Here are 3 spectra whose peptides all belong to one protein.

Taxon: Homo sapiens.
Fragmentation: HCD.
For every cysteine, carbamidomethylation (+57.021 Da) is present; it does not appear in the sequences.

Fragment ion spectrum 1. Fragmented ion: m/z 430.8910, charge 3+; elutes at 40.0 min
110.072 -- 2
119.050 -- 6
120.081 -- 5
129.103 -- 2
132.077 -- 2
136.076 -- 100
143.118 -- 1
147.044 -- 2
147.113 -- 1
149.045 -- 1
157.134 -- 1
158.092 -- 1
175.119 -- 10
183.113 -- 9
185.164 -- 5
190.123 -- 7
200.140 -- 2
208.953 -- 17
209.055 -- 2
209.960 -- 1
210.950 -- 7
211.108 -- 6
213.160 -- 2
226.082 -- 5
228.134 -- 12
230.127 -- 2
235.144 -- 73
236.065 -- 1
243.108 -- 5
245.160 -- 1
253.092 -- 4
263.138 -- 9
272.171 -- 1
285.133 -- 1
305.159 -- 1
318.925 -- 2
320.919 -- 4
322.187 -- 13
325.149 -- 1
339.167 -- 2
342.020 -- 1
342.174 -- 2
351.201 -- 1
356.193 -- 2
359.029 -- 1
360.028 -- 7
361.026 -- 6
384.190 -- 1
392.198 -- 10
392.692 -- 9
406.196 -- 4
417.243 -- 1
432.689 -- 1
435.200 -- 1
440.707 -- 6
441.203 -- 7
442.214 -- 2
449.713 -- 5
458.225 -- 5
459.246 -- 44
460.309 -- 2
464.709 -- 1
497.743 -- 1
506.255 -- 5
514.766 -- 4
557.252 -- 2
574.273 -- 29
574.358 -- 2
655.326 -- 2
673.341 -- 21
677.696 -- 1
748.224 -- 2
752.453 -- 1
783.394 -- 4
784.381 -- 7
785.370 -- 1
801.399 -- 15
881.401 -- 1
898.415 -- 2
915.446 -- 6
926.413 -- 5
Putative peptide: YVLNQVDHFR
Probability: 0.99
Annotated peaks: {"imm(H)": 110.072, "imm(F)": 120.081, "imm(Y)": 136.076, "y1-17": 158.092, "y1": 175.119, "internal VL-28": 185.164, "internal LN-28": 200.140, "internal VL": 213.160, "internal LN": 228.134, "y3^2": 230.127, "a2": 235.144, "internal NQ": 243.108, "internal DH": 253.092, "b2": 263.138, "internal HF": 285.133, "y2-17": 305.159, "y2": 322.187, "internal NQV": 342.174, "internal LNQ": 356.193, "y6-18^2": 392.198, "y6-17^2": 392.692, "y3-17": 442.214, "y7-17^2": 449.713, "y7^2": 458.225, "y3": 459.246, "y8-17^2": 506.255, "y8^2": 514.766, "y4": 574.273, "y5-18": 655.326, "y5": 673.341, "y6-18": 783.394, "y6": 801.399, "y7-17": 898.415, "y7": 915.446}

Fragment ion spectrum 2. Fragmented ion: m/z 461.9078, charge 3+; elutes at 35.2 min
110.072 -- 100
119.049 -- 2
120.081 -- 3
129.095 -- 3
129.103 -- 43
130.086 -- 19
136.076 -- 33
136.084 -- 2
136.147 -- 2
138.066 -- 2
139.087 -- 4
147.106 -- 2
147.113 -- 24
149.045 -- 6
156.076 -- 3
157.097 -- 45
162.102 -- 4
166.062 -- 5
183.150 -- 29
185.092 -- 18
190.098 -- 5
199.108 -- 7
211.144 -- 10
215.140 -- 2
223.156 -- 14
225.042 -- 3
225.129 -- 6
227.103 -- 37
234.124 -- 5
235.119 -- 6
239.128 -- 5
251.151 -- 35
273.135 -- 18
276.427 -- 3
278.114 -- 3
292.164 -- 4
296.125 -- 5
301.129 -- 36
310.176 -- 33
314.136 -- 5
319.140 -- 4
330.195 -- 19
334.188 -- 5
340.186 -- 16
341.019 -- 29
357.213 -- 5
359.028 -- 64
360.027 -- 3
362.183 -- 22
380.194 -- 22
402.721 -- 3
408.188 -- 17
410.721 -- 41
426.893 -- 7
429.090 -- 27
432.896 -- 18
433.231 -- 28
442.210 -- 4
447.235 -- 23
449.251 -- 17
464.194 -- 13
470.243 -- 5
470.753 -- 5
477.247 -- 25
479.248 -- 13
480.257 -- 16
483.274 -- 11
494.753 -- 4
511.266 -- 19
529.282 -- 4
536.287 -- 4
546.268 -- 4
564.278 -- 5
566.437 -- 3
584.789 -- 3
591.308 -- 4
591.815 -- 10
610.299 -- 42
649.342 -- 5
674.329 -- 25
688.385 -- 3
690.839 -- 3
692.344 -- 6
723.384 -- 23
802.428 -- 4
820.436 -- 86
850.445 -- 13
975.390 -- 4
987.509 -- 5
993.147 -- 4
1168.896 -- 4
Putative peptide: SPELHPLYHYK
Probability: 0.99
Annotated peaks: {"imm(H)": 110.072, "y1-18": 129.103, "y1-17": 130.086, "imm(Y)": 136.076, "y1": 147.113, "a2": 157.097, "b2": 185.092, "y2-18": 292.164, "b3-18": 296.125, "y2": 310.176, "b3": 314.136, "internal PEL": 340.186, "internal ELH-18": 362.183, "internal ELH": 380.194, "y6^2": 410.721, "y10^3": 432.896, "y10^3 isotope": 433.231, "y3": 447.235, "internal YHY": 464.194, "internal PELH": 477.247, "y7^2": 479.248, "internal HPLY": 511.266, "a5": 536.287, "b5-18": 546.268, "b5": 564.278, "y9-18^2": 591.308, "y4": 610.299, "internal PLYHY": 674.329, "y5": 723.384, "y6": 820.436}

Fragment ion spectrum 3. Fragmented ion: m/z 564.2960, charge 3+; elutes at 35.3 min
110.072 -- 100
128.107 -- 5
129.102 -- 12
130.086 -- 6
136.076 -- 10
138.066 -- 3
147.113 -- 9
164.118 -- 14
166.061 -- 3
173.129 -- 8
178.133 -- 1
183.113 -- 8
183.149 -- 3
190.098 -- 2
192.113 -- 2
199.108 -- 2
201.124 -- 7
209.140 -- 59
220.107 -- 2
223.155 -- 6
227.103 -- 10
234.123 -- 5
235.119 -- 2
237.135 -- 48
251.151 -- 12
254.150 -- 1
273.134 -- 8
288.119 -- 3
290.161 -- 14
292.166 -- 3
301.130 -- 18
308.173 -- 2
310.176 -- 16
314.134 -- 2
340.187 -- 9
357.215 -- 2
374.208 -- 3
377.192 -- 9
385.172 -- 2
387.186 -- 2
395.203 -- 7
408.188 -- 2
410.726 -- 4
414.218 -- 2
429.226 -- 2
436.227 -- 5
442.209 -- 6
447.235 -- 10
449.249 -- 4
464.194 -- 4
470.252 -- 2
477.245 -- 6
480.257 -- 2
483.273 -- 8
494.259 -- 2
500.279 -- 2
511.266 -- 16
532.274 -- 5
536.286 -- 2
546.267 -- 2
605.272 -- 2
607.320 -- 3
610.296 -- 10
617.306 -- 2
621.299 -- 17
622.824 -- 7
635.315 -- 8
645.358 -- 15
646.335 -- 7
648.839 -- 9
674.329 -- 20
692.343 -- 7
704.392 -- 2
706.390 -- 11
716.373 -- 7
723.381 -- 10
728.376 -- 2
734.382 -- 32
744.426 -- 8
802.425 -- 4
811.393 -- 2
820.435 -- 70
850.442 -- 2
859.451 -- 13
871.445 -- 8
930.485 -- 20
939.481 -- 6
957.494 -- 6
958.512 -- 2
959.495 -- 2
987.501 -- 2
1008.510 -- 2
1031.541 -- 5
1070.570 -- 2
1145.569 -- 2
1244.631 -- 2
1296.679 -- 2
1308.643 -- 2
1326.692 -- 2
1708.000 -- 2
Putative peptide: HVASPELHPLYHYK
Probability: 0.99
Annotated peaks: {"imm(H)": 110.072, "y1-18": 129.102, "y1-17": 130.086, "imm(Y)": 136.076, "y1": 147.113, "internal PE-28": 199.108, "a2": 209.140, "internal LH-28": 223.155, "internal PE": 227.103, "internal HP": 235.119, "b2": 237.135, "internal LH": 251.151, "internal YH-28": 273.134, "b3-18": 290.161, "y2-18": 292.166, "internal YH": 301.130, "b3": 308.173, "y2": 310.176, "internal SPE": 314.134, "internal PEL": 340.187, "internal PLY": 374.208, "b4-18": 377.192, "internal ASPE": 385.172, "b4": 395.203, "y3-18": 429.226, "b8^2": 436.227, "y3": 447.235, "internal YHY": 464.194, "internal PELH": 477.245, "internal HPLY": 511.266, "y4": 610.296, "b6": 621.299, "b11^2": 622.824, "y10^2": 648.839, "internal PLYHY": 674.329, "a7": 706.390, "b7-18": 716.373, "y5": 723.381, "b7": 734.382, "y6": 820.435, "b8": 871.445, "y7": 957.494, "y8": 1070.570, "b11": 1244.631, "y10": 1296.679}

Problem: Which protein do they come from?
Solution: Beta-1,4-galactosyltransferase 7 (B4GALT7, Q9UBV7).

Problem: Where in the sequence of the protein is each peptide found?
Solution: YVLNQVDHFR (129-138), HVASPELHPLYHYK (184-197), SPELHPLYHYK (187-197).

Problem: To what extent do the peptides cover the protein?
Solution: Together they cover 24 out of 327 residues (7%).